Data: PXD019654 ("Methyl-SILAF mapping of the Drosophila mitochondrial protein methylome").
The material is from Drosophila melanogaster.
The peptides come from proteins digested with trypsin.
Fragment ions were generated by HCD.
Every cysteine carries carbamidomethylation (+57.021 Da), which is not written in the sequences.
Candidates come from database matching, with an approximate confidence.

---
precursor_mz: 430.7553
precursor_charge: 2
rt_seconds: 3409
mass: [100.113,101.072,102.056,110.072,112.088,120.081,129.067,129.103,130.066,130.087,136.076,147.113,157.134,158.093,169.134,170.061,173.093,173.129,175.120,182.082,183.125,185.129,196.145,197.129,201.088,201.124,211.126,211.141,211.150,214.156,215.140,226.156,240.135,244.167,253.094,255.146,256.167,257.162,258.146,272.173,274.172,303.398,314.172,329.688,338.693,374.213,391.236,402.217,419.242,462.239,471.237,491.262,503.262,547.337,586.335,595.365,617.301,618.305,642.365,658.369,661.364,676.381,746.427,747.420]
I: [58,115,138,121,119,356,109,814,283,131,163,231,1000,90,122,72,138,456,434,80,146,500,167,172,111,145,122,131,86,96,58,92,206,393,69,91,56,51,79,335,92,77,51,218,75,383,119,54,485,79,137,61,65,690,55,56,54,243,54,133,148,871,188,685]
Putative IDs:
1) LAEKFPR: 0.99
PTMs: none
Monoisotopic mass: 859.4916 Da
Precursor error: +5.2 ppm
Explained intensity: 56%
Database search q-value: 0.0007
Protein match: Leucine-rich PPR motif-containing protein, mitochondrial (bsf, Q9VJ86)
Protein's organism: Drosophila melanogaster
Order not fixed by the main ion series: none
Interpreted peaks: E immonium = 102.056, R-NH3 immonium = 112.088, F immonium = 120.081, a(2) = 157.134, y(1)-NH3 = 158.093, int(AE-CO) = 173.093, y(1) = 175.120, b(2) = 185.129, int(AE) = 201.088, int(EK-H2O) = 240.135, y(2)-NH3 = 255.146, int(EK) = 258.146, y(2) = 272.173, y(4)++ = 274.172, b(3) = 314.172, y(5)-H2O++ = 329.688, y(5)++ = 338.693, y(6)++ = 374.213, y(3)-NH3 = 402.217, y(3) = 419.242, y(4) = 547.337, y(5)-H2O = 658.369, y(5) = 676.381, y(6) = 747.420